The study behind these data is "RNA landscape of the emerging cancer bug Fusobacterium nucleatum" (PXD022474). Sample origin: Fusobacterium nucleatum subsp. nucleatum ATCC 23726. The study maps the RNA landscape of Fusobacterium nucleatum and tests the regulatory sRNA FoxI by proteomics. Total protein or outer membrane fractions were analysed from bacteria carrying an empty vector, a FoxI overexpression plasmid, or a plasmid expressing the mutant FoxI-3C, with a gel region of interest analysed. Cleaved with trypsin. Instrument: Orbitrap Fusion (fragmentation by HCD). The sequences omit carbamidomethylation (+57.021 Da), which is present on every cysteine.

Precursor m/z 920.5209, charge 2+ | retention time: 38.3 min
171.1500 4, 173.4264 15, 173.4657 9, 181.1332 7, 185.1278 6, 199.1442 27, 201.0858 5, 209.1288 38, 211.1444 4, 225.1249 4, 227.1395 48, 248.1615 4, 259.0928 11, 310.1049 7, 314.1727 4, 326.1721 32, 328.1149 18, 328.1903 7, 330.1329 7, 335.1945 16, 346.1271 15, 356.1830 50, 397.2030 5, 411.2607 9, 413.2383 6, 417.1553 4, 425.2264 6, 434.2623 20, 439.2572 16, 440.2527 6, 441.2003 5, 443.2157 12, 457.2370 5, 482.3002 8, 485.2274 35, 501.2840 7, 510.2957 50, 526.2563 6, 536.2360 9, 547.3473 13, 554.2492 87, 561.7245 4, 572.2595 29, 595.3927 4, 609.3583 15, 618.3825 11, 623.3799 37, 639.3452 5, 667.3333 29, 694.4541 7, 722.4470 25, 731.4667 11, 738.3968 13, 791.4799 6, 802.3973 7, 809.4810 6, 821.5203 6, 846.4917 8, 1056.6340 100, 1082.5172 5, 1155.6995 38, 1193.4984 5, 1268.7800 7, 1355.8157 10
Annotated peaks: y_2 +TK at 248.1615 | y_3 +S at 335.1945 | y_4 +V at 434.2623 | y_5 +I at 547.3473 | y_6 +A at 618.3825 | y_7 +I at 731.4667 | y_8 +D at 846.4917 | y_10 +PL at 1056.6340 | y_11 +V at 1155.6995 | y_12 +I at 1268.7800 | y_13 +S at 1355.8157 | b_2 +[Acetyl]-LA at 227.1395 | b_3 +E at 356.1830 | b_4 +E at 485.2274 | b_5 +S at 572.2595 | b_2-H2O at 209.1288 | b_5-H2O at 554.2492 | b_6-H2O at 667.3333 | a_2 at 199.1442 | a_3 at 328.1903 | internal IA at 185.1278 | internal AE at 201.0858 | internal PL at 211.1444 | internal EE at 259.0928 | internal PLD at 326.1721 | internal EES-H2O at 328.1149 | internal AEE at 330.1329 | internal EES at 346.1271 | internal LDIA at 413.2383 | internal PLDI at 439.2572 | internal PLDIA at 510.2957 | internal PLDIAI at 623.3799
Peptide: [Acetyl]-LAEESIVPLDIAIVSTK
Estimated confidence: highly likely
Modified residues: acetylation on the N-terminus | Theoretical neutral mass: 1839.0241 Da | Precursor error: +1.7 ppm | Explained intensity: 77% | Bond coverage: 13 of 16 | Source protein: Ribosome biogenesis GTPase YqeH (yqeH, D5RCM8) | Protein positions: 124-140 | Measured neutral mass: 1839.027 Da | Residues the ladder does not order: L1-A2, P8-L9, T16-K17